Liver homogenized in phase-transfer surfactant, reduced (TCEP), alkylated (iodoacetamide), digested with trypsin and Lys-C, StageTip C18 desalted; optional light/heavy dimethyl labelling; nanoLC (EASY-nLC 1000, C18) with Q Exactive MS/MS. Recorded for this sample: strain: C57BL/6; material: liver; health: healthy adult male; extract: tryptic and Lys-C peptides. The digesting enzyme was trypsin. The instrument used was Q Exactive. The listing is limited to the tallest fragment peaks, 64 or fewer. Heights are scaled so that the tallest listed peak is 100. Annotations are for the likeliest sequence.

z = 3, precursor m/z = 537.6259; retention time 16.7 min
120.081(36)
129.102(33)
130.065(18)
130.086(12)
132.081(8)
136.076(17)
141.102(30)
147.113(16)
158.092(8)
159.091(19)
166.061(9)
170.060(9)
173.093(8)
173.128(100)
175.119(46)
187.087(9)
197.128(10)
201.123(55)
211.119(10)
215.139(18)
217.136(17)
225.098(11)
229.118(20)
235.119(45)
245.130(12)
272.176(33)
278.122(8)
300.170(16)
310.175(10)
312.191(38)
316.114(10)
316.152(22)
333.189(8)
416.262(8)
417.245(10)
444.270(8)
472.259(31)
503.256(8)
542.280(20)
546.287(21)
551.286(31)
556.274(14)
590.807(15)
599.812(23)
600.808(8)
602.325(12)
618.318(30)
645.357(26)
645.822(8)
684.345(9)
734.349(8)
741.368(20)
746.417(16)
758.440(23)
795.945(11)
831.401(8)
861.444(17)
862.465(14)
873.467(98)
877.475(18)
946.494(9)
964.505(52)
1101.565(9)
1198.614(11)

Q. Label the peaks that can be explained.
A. y1 +R at 175.119 | y3 +LQ at 416.262 | y8 at 877.475 | y9 +S at 964.505 | y10 +H at 1101.565 | y10++ at 551.286 | y11 +P at 1198.614 | y11++ at 599.812 | b2 +IW at 300.170 | y1-NH3 at 158.092 | y9-H2O at 946.494 | y10-H2O++ at 542.280 | y11-H2O++ at 590.807 | a2 at 272.176 | imm. W at 159.091

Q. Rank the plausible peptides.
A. IWIPHSSSSSLLQR
Reliability: confident
Could also be: none
Probably co-isolated: ARPFPDGLAEDIDKGEVSAR, charge 4, m/z 536.52; its peaks: y3 at 333.189 | y6 at 618.318 | b6 at 684.345 | b7 at 741.368 | y7 at 746.417 | y8 at 861.444